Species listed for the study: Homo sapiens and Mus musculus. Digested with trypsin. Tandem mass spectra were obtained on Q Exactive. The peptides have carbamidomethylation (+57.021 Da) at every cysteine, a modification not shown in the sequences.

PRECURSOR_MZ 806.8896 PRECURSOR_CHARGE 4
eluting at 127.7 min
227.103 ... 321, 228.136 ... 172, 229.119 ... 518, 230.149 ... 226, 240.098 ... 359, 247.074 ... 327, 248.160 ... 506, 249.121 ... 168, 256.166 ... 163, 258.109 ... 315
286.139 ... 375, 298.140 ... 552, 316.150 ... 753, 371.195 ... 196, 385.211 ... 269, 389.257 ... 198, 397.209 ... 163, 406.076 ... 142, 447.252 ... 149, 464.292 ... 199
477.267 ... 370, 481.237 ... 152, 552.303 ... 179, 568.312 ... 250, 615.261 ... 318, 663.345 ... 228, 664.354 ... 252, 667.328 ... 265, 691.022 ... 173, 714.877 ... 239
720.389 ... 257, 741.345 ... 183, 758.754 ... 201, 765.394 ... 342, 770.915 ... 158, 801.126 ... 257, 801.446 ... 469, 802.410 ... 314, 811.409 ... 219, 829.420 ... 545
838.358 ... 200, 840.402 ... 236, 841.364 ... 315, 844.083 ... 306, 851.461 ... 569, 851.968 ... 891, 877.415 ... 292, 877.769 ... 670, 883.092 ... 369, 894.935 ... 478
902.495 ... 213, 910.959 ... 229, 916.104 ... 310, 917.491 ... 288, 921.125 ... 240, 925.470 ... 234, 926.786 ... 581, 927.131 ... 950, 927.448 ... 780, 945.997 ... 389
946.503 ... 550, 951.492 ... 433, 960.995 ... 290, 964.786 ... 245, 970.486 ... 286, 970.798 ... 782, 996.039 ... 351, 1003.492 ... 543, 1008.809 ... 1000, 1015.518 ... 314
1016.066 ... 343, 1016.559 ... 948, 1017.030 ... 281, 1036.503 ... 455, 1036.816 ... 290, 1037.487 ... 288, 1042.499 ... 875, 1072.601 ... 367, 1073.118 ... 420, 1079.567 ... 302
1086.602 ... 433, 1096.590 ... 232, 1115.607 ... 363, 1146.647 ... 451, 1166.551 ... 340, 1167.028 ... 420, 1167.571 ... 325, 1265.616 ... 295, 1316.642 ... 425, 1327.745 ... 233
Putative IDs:
1) VTDMFTDQEKQLMETTTEFTKKDTQTK (confidence 99%)
Modifications: none | Chemical formula: C137H222N34O51S2 | Theoretical neutral mass: 3223.5265 Da | Mass error: +0.9 ppm | Intensity explained: 27% | Backbone bonds with an ion: 15 of 26 | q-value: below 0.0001 | Neutral mass: 3223.529 Da
Annotated peaks:
248.160 → y2
477.267 → y4
720.389 → y6
1096.590 → y9
829.420 → y14++
894.935 → y15++
951.492 → y16++
1015.518 → y17++
1079.567 → y18++
1265.616 → y21++
844.083 → y21+++
877.769 → y22+++
926.786 → y23+++
970.486 → y24+++
1008.809 → y25+++
1042.499 → y26+++
316.150 → b3
230.149 → y2-H2O
298.140 → b3-H2O